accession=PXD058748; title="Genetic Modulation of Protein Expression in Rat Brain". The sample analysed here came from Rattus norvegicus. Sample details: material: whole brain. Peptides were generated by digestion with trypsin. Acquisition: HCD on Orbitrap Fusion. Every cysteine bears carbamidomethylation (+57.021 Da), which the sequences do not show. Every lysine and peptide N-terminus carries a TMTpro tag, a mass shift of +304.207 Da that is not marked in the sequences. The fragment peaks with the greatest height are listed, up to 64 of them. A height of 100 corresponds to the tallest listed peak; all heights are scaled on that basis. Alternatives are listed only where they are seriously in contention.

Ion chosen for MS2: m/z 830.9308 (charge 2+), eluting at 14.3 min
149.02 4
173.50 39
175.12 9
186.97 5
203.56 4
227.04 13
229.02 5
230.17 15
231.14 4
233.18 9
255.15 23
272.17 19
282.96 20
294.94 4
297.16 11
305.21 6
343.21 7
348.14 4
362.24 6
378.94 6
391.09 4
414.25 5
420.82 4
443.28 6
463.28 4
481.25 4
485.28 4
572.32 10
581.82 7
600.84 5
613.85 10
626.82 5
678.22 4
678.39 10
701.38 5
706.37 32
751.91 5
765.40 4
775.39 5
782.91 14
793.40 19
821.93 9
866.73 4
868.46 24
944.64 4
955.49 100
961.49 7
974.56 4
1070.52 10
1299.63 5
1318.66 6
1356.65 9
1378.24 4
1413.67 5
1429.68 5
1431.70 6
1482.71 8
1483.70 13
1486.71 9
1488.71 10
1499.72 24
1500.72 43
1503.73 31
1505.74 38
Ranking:
1. GTQDSPAQSAAAPR [0.99]
Modifications: only the fixed ones
Molecular formula: C62[13C]7H114N20[15N]2O25
Mass error: -1.8 ppm
Share of listed intensity explained: 43%
Bond coverage: 12 of 13
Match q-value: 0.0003
Species: Rattus norvegicus
Peak annotations:
m/z 175.12: y1
m/z 255.15: y2-NH3
m/z 272.17: y2
m/z 297.16: int. PAQ
m/z 305.21: whole tag
m/z 343.21: y3
m/z 362.24: b1
m/z 414.25: y4
m/z 463.28: b2
m/z 485.28: y5
m/z 572.32: y6
m/z 706.37: b4
m/z 765.40: a5
m/z 775.39: b5-H2O
m/z 793.40: b5
m/z 821.93: precursor-H2O²⁺
m/z 868.46: y9
m/z 955.49: y10
m/z 961.49: b7
m/z 1070.52: y11
m/z 1299.63: y13
m/z 1318.66: b11